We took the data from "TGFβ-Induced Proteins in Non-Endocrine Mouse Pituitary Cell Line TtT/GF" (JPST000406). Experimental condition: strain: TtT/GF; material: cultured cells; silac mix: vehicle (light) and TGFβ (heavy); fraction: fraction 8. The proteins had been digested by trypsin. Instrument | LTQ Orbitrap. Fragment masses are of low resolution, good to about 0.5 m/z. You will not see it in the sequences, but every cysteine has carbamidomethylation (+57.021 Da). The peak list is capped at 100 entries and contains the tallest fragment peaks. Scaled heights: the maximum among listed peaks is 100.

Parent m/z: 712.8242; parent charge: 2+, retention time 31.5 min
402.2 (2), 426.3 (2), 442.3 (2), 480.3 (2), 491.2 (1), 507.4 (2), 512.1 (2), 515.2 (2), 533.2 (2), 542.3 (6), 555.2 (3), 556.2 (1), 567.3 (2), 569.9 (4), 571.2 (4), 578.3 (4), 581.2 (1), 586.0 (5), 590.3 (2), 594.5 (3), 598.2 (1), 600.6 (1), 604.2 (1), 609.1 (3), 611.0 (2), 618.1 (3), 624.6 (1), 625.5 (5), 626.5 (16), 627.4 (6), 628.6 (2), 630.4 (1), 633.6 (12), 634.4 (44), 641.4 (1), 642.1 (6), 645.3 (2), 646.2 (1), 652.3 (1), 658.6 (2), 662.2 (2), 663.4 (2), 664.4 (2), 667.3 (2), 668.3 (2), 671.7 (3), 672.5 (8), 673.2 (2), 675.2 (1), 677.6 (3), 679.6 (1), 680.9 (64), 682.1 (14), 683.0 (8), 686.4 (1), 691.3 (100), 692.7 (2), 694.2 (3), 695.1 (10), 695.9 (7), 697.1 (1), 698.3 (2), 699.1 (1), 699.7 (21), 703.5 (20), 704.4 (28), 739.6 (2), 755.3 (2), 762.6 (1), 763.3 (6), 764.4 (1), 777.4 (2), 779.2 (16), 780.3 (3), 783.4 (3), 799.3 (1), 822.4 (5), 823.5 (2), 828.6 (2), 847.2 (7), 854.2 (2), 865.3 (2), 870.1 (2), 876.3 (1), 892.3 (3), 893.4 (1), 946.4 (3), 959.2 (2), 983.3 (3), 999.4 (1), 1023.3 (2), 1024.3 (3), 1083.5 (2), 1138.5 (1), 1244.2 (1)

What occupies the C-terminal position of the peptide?
Arginine, i.e. R.

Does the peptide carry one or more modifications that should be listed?
Yes, this peptide carries oxidation on M11 and a heavy SILAC label on R12.

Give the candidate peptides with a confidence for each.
{"TANDMIHAENM(+15.99)R(+6.02)": 0.99}

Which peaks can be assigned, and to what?
442.3 is y3; 533.2 is b5; 571.2 is y4; 626.5 is y10 2+; 642.1 is y5; 662.2 is y11 2+; 703.5 is parent-H2O 2+; 779.2 is y6; 780.3 is y6 isotope; 783.4 is b7; 892.3 is y7; 893.4 is y7 isotope; 983.3 is b9; 1023.3 is y8